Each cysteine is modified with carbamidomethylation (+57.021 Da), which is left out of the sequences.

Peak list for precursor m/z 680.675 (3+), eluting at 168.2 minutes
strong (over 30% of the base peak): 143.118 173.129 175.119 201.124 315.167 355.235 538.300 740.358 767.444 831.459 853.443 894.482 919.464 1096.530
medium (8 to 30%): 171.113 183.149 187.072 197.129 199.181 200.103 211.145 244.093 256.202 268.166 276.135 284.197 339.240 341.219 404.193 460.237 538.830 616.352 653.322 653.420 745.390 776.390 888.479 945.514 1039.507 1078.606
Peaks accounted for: y1 at 175.119, y4 at 538.300, y5 at 653.322, y6 at 740.358, y7 at 853.443, y9 at 1039.507, y10 at 1096.530, b2 at 276.135, b3 at 404.193, b5 at 616.352, b6 at 745.390, internal-AGA at 200.103, internal-GGE at 244.093, internal-QLV at 341.219
First choice: FQQLVEAGAGGELSDYSLR, probability 99%
Modified residues: none
Molecular formula: C89H138N24O31
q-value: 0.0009
Precursor neutral mass: 2039.003 Da
Order not shown by the fragments: F1-Q2, L4-V5, A7-A9, G11-E12, Y16-L18

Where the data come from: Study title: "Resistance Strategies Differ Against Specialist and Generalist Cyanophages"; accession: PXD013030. The study examines how naturally resistant marine Synechococcus cyanobacteria resist infection by specialist and generalist cyanophages, and whether resistance acts outside the cell (blocking entry) or inside it (arrest during infection). Proteomics was run on cyanobacterial cultures infected with cyanophages, plus an uninfected culture. Sample details: organism: Synechococcus; treatment: cyanophage infection. The protein sample was treated with trypsin for digestion. The spectra come from Q Exactive, and fragmentation was by HCD.